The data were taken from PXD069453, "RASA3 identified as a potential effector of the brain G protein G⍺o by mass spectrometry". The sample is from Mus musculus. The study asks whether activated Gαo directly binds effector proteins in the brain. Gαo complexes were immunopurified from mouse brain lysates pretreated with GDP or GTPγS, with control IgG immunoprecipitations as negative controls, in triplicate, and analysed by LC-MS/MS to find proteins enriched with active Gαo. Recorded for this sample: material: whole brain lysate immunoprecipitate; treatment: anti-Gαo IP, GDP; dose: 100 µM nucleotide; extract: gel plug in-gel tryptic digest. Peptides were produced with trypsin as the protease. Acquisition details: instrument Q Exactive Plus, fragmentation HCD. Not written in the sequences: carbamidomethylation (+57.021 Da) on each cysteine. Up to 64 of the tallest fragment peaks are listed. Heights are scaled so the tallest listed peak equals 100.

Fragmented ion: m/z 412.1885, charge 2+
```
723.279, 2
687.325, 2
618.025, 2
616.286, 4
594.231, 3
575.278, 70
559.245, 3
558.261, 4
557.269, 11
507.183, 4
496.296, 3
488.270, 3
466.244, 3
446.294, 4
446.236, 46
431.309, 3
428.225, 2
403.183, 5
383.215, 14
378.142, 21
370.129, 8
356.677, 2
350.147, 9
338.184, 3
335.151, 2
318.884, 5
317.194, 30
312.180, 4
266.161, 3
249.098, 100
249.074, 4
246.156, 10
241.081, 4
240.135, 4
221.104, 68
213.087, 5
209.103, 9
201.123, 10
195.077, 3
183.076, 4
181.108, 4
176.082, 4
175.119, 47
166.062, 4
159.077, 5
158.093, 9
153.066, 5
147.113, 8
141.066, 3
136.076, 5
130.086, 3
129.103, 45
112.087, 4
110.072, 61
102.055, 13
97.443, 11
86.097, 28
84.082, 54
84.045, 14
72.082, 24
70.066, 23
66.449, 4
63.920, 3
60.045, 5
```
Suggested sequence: [Gln->pyro-Glu]-QHEEAAR [99%]
PTMs: cyclisation to pyroglutamate on the N-terminus | Monoisotopic mass: 822.3620 Da | Error: +0.5 ppm | Intensity explained: 60% | Bond coverage: 6 of 6 | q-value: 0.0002 | Protein match: Afadin (Afdn, Q9QZQ1) | Position in protein: 1665-1671 | Organism: Mus musculus | Observed mass: 822.362 Da | Order not fixed by the main ion series: none
Labelled peaks: 84.045 a1 | 102.055 immonium E | 110.072 immonium H | 112.087 immonium R-NH3 | 158.093 y1-NH3 | 175.119 y1 | 221.104 a2 | 246.156 y2 | 249.098 b2 | 317.194 y3 | 350.147 a3 | 356.677 y6++ | 378.142 b3 | 403.183 prec-H2O++ | 428.225 y4-H2O | 446.236 y4 | 507.183 b4 | 557.269 y5-H2O | 575.278 y5